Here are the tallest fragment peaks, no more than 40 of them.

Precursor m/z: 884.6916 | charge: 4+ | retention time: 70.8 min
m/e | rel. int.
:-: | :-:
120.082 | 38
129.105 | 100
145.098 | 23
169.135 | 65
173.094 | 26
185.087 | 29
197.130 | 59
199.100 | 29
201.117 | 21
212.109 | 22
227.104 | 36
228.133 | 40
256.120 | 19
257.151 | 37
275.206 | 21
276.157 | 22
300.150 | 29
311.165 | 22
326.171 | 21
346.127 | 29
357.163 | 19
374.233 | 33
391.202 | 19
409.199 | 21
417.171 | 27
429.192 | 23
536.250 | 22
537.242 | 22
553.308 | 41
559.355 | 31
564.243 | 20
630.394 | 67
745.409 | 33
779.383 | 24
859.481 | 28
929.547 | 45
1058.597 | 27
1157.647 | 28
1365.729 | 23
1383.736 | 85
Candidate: ATEDFKSAFQTTDGTPVINEPEVEALDAGQVKK (90%)
Mods: none | Theoretical neutral mass: 3534.7366 Da | Matched intensity: 37% | Source protein: ATP synthase subunit alpha (atpA, Q79VG7) | Neutral mass: 3534.737 Da
Matched peaks: Imm-F at 120.082, a2 at 145.098, b2 at 173.094, y2 at 275.206, internal-PEV at 326.171, internal-TED at 346.127, y5 at 559.355, y6 at 630.394, y7 at 745.409, y9 at 929.547, y10 at 1058.597, y11 at 1157.647, y13-H2O at 1365.729, y13 at 1383.736

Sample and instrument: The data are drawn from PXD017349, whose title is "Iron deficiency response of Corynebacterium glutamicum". The sample was obtained from Corynebacterium glutamicum ATCC 13032. Sample details: strain: ATCC 13032; genotype: wild type; material: cells; medium: glucose minimal medium; time: late exponential phase; treatment: regular iron; dose: 36 µM iron. Proteins were subjected to digestion with trypsin. Measured on TripleTOF 6600.